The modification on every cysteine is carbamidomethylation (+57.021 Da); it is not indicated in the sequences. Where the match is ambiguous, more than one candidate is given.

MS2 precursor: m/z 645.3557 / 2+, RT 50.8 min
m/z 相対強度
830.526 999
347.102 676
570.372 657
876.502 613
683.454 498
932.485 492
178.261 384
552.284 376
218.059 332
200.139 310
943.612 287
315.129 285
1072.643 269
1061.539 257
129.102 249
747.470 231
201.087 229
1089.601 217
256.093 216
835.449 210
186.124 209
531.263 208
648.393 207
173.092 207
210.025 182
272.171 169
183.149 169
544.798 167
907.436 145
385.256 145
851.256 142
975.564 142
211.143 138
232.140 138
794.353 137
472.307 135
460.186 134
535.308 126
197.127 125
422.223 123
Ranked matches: {"GCEIFIGKLPR": "99%"}
Modifications: only the fixed ones; Formula: C58H96N16O15S; Calculated mass: 1288.6962 Da; Precursor error: +0.5 ppm; Explained intensity: 39%; Bond coverage: 7 of 10; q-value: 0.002; Organism: Mus musculus; Measured neutral mass: 1288.697 Da; Order not shown by the fragments: G1-C2, G7-K8, P10-R11
Identified fragments:
218.059: b2
272.171: y2
347.102: b3
385.256: y3
460.186: b4
472.307: y8++
570.372: y5
683.454: y6
830.526: y7
943.612: y8
1072.643: y9

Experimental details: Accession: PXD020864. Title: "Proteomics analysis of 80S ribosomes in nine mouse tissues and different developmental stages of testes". Material from Mus musculus was analysed. Sample details: material: liver; time: adult; extract: 80S ribosome (monosome) proteins. Proteins were cut into peptides with trypsin. These are HCD spectra acquired on Orbitrap Fusion Lumos.